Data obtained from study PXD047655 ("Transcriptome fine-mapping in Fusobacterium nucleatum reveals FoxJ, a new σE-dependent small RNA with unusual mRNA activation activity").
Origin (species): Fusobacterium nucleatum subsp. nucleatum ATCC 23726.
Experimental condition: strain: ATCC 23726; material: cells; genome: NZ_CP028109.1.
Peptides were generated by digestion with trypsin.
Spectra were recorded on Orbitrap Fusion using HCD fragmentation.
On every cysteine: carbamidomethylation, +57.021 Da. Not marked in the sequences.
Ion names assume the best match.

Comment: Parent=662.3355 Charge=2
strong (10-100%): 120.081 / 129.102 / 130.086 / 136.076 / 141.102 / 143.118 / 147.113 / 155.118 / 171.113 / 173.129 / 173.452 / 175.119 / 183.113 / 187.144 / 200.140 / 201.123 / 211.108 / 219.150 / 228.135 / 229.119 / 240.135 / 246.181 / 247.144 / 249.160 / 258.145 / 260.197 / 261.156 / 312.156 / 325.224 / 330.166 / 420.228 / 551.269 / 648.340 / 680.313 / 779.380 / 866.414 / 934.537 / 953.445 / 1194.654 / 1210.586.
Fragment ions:
y8	953.45
y1-H2O	129.10
y1	147.11
b3	258.15
internal SI-CO	173.13
b3-H2O	240.14
y3	420.23
b2	171.11
y4	551.27
y1-NH3	130.09
y5	680.31
internal VE	229.12
internal SI	201.12
internal SI-H2O	183.11
y7	866.41
y2	260.20
y6	779.38
a2	143.12
internal VE-H2O	211.11
y11	1210.59
Potential peptides:
- IGSISSVEMCIK (confidence 99%)
Theoretical neutral mass: 1322.6574 Da; Error: -0.7 ppm; Explained intensity: 62%; Bonds covered: 11 of 11; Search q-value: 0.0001; Order taken from the database: none